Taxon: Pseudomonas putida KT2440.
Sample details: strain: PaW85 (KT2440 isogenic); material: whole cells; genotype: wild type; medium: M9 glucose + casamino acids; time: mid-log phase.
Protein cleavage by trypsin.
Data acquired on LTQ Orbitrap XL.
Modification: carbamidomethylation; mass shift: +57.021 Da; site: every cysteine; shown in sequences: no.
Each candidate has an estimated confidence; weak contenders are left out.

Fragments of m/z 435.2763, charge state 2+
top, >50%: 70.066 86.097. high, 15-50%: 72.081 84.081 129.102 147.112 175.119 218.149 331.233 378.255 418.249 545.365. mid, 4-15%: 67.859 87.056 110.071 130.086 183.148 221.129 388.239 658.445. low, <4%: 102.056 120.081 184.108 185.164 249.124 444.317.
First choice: NPLTIIAK
Match probability: 50%
Lower-ranked matches: NPLTLIAK [50%]
I/L variants: identical fragment masses.
Peak labels, assuming the first: 147.112: y1 | 218.149: y2 | 331.233: y3 | 444.317: y4 | 545.365: y5 | 658.445: y6 | 378.255: y7 2+ | 129.102: y1-H2O | 130.086: y1-NH3 | 87.056: a1 | 184.108: a2 | 70.066: Imm-P | 84.081: Imm-K-NH3 | 86.097: Imm-L/I